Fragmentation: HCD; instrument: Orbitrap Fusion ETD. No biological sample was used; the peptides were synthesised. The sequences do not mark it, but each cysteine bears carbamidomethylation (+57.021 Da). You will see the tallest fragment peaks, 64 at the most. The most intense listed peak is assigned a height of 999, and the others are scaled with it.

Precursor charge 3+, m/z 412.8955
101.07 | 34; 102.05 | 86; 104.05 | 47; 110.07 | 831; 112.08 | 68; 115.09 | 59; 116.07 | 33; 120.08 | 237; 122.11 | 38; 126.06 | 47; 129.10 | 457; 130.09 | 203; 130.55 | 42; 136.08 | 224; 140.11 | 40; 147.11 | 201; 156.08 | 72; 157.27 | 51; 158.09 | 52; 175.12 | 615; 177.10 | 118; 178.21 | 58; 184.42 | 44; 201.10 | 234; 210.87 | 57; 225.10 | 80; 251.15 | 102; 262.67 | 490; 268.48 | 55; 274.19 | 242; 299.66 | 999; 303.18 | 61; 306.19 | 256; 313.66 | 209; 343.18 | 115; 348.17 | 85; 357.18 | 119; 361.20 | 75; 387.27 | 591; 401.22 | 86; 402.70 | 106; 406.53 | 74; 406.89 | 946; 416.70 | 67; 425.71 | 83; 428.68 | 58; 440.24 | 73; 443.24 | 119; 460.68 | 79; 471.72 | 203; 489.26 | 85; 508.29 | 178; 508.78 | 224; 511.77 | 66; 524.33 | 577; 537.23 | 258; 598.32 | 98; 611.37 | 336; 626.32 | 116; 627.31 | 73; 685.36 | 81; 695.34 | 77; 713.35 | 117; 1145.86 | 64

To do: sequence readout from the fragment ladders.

The precursor appears at m/z 412.8955 with charge 3+; its neutral mass is 1235.665 Da.

y ions in order from the C-terminus, measured from water plus a proton (19.018):
y1 175.12: +156.10 = R
y2 274.19: +99.07 = V
y3 387.27: +113.08 = L/I
y4 524.33: +137.06 = H
y5 611.37: +87.04 = S
Going from the last y ion to the whole peptide (MH+): 625.30 = a gap, left open

b ladder (N-terminus first), start = proton (1.007):
b 361.20: +360.19 = a gap, left open
b 489.26: +128.06 = Q
b 626.32: +137.06 = H
b 713.35: +87.03 = S

Combined: <360.19>QHSHLVR. These steps give only the mass of each gap. L = Leu or Ile.

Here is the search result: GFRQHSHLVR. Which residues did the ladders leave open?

360.19: GFR, 360.191 by calculation
The peptide's calculated mass is 1235.664 Da.

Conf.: secure
Peaks accounted for:
mz,ion
101.07,imm(Q)
110.07,imm(H)
120.08,imm(F)
158.09,y1-NH3
175.12,y1
177.10,a2
225.10,int. HS
251.15,int. HL
262.67,y4^2
274.19,y2
306.19,y5^2
313.66,b5^2
348.17,b6-H2O^2
357.18,b6^2
361.20,b3
387.27,y3
406.89,p-H2O^3
416.70,b7-H2O^2
425.71,b7^2
489.26,b4
508.29,y8-NH3^2
508.78,y8-NH3^2 13C
524.33,y4
598.32,a5
611.37,y5
626.32,b5
685.36,a6
695.34,b6-H2O
713.35,b6